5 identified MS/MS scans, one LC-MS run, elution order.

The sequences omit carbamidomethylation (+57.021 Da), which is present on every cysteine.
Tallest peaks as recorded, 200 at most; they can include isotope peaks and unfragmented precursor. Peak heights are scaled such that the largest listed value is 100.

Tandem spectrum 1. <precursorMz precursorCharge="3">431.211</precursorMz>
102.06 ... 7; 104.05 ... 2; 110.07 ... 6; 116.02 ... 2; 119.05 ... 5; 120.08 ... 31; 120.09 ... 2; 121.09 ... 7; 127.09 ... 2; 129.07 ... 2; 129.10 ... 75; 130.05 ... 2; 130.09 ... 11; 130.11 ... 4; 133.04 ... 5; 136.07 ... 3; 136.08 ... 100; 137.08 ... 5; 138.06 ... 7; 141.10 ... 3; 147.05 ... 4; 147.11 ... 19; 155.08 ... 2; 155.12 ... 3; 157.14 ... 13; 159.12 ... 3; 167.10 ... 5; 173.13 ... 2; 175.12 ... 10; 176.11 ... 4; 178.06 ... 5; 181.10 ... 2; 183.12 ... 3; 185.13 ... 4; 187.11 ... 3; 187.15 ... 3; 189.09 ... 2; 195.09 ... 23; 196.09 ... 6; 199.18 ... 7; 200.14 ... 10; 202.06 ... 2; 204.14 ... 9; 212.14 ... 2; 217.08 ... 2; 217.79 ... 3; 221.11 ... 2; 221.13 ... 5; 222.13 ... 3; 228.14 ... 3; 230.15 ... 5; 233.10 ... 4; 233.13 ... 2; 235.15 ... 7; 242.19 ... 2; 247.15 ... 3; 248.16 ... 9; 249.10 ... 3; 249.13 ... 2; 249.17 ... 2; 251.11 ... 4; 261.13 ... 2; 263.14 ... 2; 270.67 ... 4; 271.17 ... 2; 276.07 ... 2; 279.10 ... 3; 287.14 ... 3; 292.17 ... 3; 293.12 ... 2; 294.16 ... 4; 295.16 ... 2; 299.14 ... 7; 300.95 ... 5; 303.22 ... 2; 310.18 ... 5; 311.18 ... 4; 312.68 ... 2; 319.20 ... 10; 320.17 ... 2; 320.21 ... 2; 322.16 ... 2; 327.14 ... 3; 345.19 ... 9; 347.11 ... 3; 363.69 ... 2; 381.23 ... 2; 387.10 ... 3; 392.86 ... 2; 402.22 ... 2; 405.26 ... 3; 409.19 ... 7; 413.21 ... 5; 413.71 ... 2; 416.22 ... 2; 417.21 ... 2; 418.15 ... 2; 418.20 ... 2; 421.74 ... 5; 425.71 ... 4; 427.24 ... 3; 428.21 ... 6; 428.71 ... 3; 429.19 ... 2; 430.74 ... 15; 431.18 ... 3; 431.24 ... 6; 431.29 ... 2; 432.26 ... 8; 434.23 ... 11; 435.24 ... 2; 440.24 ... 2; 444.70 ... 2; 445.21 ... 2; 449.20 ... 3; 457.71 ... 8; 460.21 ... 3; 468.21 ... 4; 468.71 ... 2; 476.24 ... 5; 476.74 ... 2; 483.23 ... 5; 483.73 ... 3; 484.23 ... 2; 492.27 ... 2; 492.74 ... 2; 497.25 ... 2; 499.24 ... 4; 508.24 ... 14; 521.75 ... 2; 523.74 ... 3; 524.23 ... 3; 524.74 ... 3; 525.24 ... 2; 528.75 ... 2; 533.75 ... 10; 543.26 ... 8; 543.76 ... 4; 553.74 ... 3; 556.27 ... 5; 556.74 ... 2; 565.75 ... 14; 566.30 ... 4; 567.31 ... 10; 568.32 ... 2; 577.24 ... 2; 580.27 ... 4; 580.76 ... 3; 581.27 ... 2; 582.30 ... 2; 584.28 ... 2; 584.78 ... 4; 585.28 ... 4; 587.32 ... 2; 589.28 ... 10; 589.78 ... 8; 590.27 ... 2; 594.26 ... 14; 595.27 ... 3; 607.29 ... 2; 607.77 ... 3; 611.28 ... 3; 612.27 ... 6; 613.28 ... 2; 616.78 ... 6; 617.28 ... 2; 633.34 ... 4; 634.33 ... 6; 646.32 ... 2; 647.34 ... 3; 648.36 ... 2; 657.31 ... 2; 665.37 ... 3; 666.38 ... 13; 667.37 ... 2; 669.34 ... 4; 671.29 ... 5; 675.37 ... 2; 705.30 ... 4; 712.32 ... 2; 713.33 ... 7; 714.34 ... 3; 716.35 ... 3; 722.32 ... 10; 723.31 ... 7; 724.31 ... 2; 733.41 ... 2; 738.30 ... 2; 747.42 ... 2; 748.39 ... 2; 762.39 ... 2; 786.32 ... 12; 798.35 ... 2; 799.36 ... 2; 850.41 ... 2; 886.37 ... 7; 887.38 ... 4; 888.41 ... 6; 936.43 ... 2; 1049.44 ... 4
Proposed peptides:
* IKYYECDATK picked at isotope +1 (confident)
Mods: only the fixed ones
Explained intensity: 34%
From protein: Thioesterase (RAK27_02505, A0AAW9JLU3)
Order taken from the database: none
Interpreted peaks: immonium Y (136.08) | y1-H2O (129.10) | y1 (147.11) | y5 (594.26) | y1-NH3 (130.09) | y4 (434.23) | y3 (319.20) | y9²⁺ (589.28) | y2 (248.16) | y9²⁺ isotope (589.78) | y6 (723.31) | immonium E (102.06) | y7 (886.37) | immonium C(cam) (133.04) | immonium Y isotope (137.08) | y2-H2O (230.15) | y1-H2O isotope (130.11) | y7 isotope (887.38) | y9-H2O²⁺ (580.27) | internal KYYE isotope (585.28) | y8 (1049.44) | y6-H2O (705.30) | y9-H2O²⁺ isotope (580.76) | b3 (405.26) | internal CDA (347.11) | y5 isotope (595.27) | y4-NH3 (417.21) | y9-H2O²⁺ 2nd isotope (581.27) | b4 (568.32) | y4 isotope (435.24) | y6 isotope (724.31) | b2 (242.19) | y2 isotope (249.17) | y4-H2O (416.22) | internal KYYE (584.28) | y3 isotope (320.21)

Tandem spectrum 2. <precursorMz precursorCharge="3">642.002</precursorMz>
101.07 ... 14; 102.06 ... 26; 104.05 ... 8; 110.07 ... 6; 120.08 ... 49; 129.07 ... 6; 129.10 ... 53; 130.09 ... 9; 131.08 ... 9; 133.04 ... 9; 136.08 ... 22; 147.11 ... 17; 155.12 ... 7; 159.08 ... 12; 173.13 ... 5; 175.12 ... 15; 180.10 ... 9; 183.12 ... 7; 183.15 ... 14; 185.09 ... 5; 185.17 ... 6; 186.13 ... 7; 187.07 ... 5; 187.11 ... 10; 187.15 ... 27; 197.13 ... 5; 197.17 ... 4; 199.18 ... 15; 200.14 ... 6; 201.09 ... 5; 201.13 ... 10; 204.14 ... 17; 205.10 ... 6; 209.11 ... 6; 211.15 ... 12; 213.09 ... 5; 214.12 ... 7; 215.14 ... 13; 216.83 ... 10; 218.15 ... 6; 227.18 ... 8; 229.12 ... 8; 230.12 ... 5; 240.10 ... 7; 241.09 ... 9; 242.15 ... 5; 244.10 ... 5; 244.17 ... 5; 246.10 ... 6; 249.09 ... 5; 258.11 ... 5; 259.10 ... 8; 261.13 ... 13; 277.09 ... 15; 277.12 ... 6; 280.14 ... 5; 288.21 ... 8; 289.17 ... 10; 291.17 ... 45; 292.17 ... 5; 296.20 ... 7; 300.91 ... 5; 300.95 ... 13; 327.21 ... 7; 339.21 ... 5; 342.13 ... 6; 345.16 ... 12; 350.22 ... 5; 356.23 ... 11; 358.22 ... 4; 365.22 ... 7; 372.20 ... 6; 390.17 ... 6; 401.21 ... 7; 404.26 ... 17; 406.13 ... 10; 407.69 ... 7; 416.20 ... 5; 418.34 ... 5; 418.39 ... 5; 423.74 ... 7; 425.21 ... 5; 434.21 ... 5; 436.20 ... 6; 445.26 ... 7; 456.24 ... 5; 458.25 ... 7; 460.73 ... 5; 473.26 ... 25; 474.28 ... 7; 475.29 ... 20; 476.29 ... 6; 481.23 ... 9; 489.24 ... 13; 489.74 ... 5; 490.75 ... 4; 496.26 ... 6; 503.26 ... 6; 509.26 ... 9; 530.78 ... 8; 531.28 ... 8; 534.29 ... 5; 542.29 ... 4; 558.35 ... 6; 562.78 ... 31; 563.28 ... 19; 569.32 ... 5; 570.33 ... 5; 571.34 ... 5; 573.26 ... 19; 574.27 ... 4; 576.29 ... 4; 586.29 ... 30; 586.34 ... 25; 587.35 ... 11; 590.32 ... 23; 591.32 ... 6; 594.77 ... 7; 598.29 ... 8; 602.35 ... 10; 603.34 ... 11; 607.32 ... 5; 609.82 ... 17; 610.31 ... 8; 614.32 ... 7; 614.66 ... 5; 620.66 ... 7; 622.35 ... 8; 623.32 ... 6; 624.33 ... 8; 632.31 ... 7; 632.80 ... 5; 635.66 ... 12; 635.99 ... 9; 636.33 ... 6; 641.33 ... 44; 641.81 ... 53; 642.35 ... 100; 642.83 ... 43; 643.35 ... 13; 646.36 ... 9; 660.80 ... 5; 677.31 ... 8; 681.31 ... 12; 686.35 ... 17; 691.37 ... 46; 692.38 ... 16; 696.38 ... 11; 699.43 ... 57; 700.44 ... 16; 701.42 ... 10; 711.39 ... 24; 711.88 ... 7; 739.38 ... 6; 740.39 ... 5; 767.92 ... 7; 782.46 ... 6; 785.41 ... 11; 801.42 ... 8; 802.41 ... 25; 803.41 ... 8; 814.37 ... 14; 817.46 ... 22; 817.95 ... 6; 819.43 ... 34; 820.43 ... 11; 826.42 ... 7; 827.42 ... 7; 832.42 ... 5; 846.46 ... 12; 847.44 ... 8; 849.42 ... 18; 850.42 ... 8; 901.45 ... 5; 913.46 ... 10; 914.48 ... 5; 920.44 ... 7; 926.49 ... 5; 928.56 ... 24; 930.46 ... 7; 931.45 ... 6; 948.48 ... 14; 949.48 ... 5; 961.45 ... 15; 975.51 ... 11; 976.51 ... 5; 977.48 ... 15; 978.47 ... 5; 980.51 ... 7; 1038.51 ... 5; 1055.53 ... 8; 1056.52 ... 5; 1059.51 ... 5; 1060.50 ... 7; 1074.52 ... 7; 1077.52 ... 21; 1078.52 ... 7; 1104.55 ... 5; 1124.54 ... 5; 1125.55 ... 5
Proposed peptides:
* KMNVLLM[+15.9949]EEQTDALSGK picked at isotope +1 (confident)
Mods: oxidation on M7
Explained intensity: 33%
From protein: Large ribosomal subunit protein bL25 (rplY, A0AAW9JXA6)
Order taken from the database: K1-M2, N3-V4
Interpreted peaks: b6 (699.43) | y1-H2O (129.10) | y7 (691.37) | y3 (291.17) | y8 (819.43) | immonium E (102.06) | b4 (473.26) | y8-NH3 (802.41) | b5 (586.34) | y6 (590.32) | y10 (1077.52) | y5 (475.29) | y1 (147.11) | y2 (204.14) | y4 (404.26) | y7 isotope (692.38) | b6 isotope (700.44) | immonium Q (101.07) | y9 (948.48) | precursor-H2O³⁺ (635.66) | b7 (846.46) | b8 (975.51) | b5 isotope (587.35) | y8 isotope (820.43) | y2-NH3 (187.11) | internal M[+15.9949]EE (406.13) | precursor-H2O³⁺ isotope (635.99) | y1-NH3 (130.09) | y8-NH3 isotope (803.41) | y8-H2O (801.42) | immonium M (104.05) | y10-NH3 (1060.50) | y8-H2O²⁺ (401.21) | b7²⁺ (423.74) | a4 (445.26) | y2-H2O (186.13) | internal MNVL (458.25) | y10 isotope (1078.52) | internal NVL (327.21) | a5 (558.35) | internal LM[+15.9949]E (390.17) | b7-CH4SO (782.46) | y5 isotope (476.29) | internal LLM[+15.9949]E (503.26) | y6 isotope (591.32) | y9 isotope (949.48) | y10-H2O (1059.51) | b8 isotope (976.51) | y15²⁺ (832.42) | b6²⁺ (350.22) | b5-NH3 (569.32) | b9 (1104.55) | y3 isotope (292.17)

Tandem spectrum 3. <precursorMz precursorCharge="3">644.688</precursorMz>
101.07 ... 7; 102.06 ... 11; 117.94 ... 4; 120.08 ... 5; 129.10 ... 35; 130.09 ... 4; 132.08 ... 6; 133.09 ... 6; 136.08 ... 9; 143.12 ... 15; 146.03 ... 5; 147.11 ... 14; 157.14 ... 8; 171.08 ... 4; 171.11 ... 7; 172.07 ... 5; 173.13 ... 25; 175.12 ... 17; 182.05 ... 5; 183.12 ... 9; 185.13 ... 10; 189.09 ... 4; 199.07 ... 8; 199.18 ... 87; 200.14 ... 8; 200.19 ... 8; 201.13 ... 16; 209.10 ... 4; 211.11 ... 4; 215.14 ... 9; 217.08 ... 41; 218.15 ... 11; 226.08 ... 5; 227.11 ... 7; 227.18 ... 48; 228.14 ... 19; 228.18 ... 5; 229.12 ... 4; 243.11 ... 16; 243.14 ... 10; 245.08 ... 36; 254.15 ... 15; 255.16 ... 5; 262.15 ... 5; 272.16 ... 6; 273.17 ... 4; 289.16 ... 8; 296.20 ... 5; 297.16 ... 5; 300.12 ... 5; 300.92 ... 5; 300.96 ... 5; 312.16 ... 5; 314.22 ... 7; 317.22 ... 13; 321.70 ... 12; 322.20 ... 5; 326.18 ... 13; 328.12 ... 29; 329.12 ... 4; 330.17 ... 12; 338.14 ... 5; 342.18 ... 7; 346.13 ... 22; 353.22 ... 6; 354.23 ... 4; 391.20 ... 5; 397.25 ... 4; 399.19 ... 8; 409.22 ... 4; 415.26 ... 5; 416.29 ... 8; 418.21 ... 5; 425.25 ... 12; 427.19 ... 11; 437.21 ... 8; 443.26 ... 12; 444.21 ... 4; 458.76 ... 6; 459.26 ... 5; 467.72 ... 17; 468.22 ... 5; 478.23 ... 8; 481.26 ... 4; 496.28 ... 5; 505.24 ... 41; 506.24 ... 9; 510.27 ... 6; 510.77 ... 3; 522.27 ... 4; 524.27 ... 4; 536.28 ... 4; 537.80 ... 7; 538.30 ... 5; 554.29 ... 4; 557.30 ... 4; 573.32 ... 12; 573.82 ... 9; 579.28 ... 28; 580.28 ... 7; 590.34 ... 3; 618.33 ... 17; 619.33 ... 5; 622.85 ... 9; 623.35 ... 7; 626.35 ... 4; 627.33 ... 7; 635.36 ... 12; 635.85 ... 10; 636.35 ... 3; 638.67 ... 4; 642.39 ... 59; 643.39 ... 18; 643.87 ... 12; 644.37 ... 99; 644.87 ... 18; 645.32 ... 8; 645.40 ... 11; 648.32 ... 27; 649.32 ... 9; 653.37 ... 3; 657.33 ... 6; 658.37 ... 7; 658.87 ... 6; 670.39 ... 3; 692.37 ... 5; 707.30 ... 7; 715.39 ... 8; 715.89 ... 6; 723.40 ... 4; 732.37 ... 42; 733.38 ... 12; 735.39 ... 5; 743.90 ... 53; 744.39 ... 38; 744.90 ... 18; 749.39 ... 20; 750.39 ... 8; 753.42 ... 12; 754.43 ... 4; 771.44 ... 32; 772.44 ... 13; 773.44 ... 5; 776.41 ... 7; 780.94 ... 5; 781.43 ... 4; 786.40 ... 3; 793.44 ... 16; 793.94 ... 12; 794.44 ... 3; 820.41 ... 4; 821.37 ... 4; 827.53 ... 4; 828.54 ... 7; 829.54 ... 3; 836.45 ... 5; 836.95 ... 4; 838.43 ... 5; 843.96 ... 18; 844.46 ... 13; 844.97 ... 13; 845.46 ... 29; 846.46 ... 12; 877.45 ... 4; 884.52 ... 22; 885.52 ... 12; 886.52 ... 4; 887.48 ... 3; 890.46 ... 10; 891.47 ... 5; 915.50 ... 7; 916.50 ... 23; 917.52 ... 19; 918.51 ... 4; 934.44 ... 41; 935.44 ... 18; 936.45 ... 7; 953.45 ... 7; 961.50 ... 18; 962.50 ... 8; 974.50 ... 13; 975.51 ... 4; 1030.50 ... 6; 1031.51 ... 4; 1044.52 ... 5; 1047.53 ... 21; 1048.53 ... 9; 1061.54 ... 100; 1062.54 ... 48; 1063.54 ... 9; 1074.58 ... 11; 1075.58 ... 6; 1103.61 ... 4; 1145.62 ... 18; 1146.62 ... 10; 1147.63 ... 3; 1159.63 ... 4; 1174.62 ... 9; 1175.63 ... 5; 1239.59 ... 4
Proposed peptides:
* LNYKADNDLIEPEVVAK picked at isotope +1 (confident)
Mods: none
Explained intensity: 21%
From protein: Osmoprotectant ABC transporter substrate-binding protein (RAK27_17100, A0AAW9JYI0)
Order taken from the database: L1-N2, K4-A5, D6-D8, P12-E13
Interpreted peaks: y6 (642.39) | b8 (934.44) | y1-H2O (129.10) | y7 (771.44) | y8 (884.52) | b9 (1047.53) | b2 (228.14) | b8 isotope (935.44) | y6 isotope (643.39) | b8²⁺ (467.72) | y2-NH3 (201.13) | y1 (147.11) | y7 isotope (772.44) | y3 (317.22) | b5-NH3 (573.32) | y6²⁺ (321.70) | y7-H2O (753.42) | y8 isotope (885.52) | immonium E (102.06) | y2 (218.15) | b9 isotope (1048.53) | immonium Y (136.08) | y4 (416.29) | a2 (200.14) | b8 2nd isotope (936.45) | b9-NH3 (1030.50) | b8²⁺ isotope (468.22) | y6²⁺ isotope (322.20) | b3 (391.20) | y7 2nd isotope (773.44) | b2-NH3 (211.11) | y7-H2O isotope (754.43) | y1-NH3 (130.09) | y8 2nd isotope (886.52) | b5 (590.34)

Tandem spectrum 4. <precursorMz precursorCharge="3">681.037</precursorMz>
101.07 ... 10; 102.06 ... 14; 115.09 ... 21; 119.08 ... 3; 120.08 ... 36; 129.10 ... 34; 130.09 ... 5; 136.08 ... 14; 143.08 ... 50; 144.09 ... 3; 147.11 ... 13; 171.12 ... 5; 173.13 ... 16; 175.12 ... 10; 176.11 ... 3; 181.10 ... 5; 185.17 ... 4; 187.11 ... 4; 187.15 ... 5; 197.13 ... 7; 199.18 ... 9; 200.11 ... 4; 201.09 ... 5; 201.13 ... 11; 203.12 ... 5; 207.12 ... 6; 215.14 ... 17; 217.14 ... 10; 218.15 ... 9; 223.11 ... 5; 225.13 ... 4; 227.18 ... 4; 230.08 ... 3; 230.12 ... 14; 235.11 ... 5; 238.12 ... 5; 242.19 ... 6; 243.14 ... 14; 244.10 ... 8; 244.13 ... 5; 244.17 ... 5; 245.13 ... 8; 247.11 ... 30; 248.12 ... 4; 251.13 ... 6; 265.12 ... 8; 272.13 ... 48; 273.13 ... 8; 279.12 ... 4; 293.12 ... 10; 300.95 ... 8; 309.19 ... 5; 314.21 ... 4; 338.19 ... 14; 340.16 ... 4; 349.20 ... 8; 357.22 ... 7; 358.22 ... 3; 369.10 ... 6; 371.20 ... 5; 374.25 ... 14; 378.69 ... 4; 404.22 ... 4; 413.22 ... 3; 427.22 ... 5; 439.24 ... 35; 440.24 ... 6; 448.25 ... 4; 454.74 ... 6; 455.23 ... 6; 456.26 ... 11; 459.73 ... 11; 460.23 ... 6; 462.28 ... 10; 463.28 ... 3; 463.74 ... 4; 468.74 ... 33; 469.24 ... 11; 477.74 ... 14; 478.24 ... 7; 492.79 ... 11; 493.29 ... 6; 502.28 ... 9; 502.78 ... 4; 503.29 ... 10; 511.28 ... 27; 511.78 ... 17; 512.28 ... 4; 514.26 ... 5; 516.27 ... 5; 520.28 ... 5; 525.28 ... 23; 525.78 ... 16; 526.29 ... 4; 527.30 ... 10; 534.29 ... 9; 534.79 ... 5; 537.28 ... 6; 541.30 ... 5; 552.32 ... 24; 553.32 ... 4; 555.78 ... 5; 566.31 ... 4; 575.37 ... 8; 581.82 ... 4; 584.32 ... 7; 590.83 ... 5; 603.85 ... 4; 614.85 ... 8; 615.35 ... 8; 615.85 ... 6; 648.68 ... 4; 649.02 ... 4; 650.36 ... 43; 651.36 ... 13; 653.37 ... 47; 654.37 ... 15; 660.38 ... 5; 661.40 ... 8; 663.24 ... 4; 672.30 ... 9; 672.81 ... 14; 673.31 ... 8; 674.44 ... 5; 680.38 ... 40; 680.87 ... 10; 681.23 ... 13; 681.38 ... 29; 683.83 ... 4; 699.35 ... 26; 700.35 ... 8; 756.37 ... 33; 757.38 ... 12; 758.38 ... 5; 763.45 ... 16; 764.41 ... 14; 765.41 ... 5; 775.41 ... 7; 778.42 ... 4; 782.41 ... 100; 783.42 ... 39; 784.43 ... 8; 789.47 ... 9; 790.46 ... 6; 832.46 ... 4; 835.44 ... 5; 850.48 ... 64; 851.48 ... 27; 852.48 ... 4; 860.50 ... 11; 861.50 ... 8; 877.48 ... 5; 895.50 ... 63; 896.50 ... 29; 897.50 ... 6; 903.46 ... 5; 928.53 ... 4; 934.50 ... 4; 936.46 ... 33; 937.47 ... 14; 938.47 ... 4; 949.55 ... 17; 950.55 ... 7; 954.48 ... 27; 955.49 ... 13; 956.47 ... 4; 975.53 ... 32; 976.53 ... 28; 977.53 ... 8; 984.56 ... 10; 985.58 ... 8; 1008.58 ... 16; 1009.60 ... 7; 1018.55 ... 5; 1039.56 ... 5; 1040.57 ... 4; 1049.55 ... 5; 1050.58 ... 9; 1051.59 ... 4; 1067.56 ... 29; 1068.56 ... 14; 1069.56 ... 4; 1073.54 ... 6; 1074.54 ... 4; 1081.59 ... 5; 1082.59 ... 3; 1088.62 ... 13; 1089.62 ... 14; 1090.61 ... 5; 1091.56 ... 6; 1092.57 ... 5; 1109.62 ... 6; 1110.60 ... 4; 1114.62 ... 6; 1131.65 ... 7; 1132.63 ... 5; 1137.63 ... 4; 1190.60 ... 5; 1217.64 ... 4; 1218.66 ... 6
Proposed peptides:
* LKDVGFDQSTVSIFEGGLK picked at isotope +1 (confident)
Mods: none
Explained intensity: 17%
From protein: ABC transporter substrate-binding protein (RAK27_04565, A0AAW9JMV5)
Order taken from the database: L1-K2, V4-F6, S9-T10, G16-L18
Interpreted peaks: y8 (850.48) | y6 (650.36) | immonium F (120.08) | y1-H2O (129.10) | y8 isotope (851.48) | y9 (949.55) | y7 (763.45) | immonium E (102.06) | y4 (374.25) | y6 isotope (651.36) | y1 (147.11) | immonium Q (101.07) | y5 (503.29) | b7 (775.41) | y9 isotope (950.55) | b3 (357.22) | b2 (242.19) | b10-H2O (1073.54) | b10-H2O²⁺ (537.28) | b10 (1091.56) | b10 isotope (1092.57) | b6 (660.38) | y1-NH3 (130.09) | b8 (903.46) | y8-H2O (832.46) | b10-H2O isotope (1074.54) | y11 (1137.63) | y8 2nd isotope (852.48)

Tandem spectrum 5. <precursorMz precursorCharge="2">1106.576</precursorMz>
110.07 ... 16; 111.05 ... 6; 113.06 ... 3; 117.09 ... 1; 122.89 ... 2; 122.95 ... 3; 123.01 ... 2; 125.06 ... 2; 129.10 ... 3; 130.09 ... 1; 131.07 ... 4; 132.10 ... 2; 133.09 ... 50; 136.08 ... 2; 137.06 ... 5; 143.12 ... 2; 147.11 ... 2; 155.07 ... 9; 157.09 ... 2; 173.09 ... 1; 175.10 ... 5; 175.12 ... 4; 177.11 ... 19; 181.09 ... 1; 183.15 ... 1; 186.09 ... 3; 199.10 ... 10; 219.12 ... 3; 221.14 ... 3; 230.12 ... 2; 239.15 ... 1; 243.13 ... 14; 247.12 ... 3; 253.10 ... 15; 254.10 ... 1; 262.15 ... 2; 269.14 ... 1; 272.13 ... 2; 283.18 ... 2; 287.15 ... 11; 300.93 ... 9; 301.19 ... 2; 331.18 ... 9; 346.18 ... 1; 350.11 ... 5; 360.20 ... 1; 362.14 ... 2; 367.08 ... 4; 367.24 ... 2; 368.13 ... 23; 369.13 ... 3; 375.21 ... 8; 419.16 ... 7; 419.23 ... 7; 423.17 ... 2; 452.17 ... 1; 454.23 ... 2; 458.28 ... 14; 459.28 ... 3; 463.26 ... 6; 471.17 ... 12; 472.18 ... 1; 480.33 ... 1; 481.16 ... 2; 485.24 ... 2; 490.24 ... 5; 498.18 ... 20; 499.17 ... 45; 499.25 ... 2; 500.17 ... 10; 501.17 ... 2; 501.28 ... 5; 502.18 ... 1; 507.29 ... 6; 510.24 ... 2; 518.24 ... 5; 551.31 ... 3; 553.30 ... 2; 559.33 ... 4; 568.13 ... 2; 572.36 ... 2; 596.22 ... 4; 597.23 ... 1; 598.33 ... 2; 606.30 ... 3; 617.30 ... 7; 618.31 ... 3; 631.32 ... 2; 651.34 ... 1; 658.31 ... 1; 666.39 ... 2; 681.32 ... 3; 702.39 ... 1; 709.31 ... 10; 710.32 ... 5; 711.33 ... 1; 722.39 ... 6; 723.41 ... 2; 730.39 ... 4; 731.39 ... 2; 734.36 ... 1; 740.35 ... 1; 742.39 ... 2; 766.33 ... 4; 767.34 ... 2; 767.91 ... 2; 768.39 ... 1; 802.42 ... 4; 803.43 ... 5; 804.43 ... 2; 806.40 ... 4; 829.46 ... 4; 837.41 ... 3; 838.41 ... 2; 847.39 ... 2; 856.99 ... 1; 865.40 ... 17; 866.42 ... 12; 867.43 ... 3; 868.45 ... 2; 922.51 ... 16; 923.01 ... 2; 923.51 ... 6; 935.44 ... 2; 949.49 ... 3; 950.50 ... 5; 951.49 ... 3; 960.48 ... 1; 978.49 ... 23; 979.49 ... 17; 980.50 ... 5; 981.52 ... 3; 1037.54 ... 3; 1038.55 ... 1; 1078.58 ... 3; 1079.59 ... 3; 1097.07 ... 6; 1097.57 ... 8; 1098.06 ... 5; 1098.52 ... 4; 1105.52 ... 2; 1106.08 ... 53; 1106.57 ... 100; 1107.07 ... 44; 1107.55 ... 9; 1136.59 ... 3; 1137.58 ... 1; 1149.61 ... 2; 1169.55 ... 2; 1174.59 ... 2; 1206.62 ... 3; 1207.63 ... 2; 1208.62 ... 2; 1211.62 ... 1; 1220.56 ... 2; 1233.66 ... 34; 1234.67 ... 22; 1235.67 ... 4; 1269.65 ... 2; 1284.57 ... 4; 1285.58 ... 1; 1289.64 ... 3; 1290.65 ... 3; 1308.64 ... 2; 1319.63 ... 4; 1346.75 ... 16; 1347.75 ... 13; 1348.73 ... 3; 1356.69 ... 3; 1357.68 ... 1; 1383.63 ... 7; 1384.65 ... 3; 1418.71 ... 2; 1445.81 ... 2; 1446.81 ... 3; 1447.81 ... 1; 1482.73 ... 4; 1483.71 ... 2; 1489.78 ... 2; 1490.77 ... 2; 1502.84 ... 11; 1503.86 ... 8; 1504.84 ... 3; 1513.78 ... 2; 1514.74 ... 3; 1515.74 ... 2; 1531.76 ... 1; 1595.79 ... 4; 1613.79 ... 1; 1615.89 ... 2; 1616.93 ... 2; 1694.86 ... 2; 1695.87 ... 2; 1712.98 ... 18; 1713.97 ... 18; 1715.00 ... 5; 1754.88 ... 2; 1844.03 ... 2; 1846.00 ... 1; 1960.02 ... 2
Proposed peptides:
* HDDMPIGVLPVDSIYTPVSR picked at isotope +1 (confident)
Mods: none
Explained intensity: 56%
Order taken from the database: H1-D2, P10-V11, S13-I14, P17-V18
Interpreted peaks: precursor²⁺ isotope (1106.57) | precursor²⁺ (1106.08) | b4 (499.17) | precursor²⁺ 2nd isotope (1107.07) | y11 (1233.66) | b3 (368.13) | b9 (978.49) | y11 isotope (1234.67) | y16 isotope (1713.97) | y16 (1712.98) | b8 (865.40) | b9 isotope (979.49) | y12 (1346.75) | immonium H (110.07) | y8 (922.51) | b2 (253.10) | y4 (458.28) | y12 isotope (1347.75) | a4 (471.17) | y14 (1502.84) | b6 (709.31) | b4 isotope (500.17) | precursor-H2O²⁺ isotope (1097.57) | precursor-H2O²⁺ (1097.07) | y6 (722.39) | y8 isotope (923.51) | b3-H2O (350.11) | b6 isotope (710.32) | b9 2nd isotope (980.50) | precursor-H2O²⁺ 2nd isotope (1098.06) | y5 (559.33) | b5 (596.22) | y1 (175.12) | y11 2nd isotope (1235.67) | b7 (766.33) | a6 (681.32) | b12 (1289.64) | y13 isotope (1446.81) | b3 isotope (369.13) | b12 isotope (1290.65) | y9 (1037.54) | y4 isotope (459.28) | y13 (1445.81) | b8-H2O (847.39) | y2 (262.15) | y17 (1844.03) | b4 2nd isotope (501.17) | b7 isotope (767.34) | y13²⁺ (723.41) | b4-H2O (481.16) | immonium Y (136.08) | y13 2nd isotope (1447.81) | a4 isotope (472.18) | y16²⁺ (856.99) | internal PIGVL (480.33) | b5 isotope (597.23) | b2 isotope (254.10)

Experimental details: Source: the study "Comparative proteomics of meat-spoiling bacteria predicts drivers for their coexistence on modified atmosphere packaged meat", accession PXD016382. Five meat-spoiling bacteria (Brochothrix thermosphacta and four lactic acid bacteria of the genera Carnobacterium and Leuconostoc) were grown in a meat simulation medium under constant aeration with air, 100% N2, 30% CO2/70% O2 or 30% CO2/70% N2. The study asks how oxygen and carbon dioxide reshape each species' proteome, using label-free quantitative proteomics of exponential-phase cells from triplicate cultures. Sample conditions: material: bacterial cells; medium: meat simulation medium; time: exponential growth phase. Proteolysis was carried out with trypsin. The instrument in this experiment was Q Exactive HF-X; ions were fragmented by HCD.